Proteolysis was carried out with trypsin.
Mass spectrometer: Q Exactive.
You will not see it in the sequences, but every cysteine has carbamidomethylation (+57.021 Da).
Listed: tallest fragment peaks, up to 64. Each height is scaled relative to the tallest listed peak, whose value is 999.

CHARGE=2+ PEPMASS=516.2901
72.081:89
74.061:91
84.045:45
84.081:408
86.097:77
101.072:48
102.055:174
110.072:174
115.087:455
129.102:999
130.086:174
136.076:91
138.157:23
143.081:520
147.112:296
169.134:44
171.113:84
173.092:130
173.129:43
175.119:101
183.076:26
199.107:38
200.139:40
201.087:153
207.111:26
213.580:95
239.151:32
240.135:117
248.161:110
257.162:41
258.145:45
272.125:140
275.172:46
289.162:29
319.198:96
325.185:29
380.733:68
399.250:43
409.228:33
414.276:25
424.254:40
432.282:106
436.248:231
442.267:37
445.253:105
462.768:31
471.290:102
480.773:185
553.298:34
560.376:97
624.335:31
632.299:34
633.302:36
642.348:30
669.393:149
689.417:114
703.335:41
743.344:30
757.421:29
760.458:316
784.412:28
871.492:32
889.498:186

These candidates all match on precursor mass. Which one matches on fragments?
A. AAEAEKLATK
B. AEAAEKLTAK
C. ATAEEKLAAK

A - AAEAEKLATK.

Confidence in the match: 99%
Marked peaks: [(147.112, "y1"), (248.161, "y2"), (319.198, "y3"), (432.282, "y4"), (560.376, "y5"), (689.417, "y6"), (760.458, "y7"), (380.733, "y7(2+)"), (889.498, "y8"), (445.253, "y8(2+)"), (480.773, "y9(2+)"), (143.081, "b2"), (272.125, "b3"), (784.412, "b8"), (129.102, "y1-H2O"), (130.086, "y1-NH3"), (414.276, "y4-H2O"), (871.492, "y8-H2O"), (436.248, "y8-H2O(2+)"), (115.087, "a2"), (173.092, "internal-AT"), (183.076, "internal-AE-H2O"), (201.087, "internal-AE"), (240.135, "internal-EK-H2O"), (258.145, "internal-EK"), (442.267, "internal-AEKL"), (74.061, "T immonium"), (84.045, "E-H2O immonium"), (84.081, "K-NH3 immonium"), (86.097, "L/I immonium"), (102.055, "E immonium")]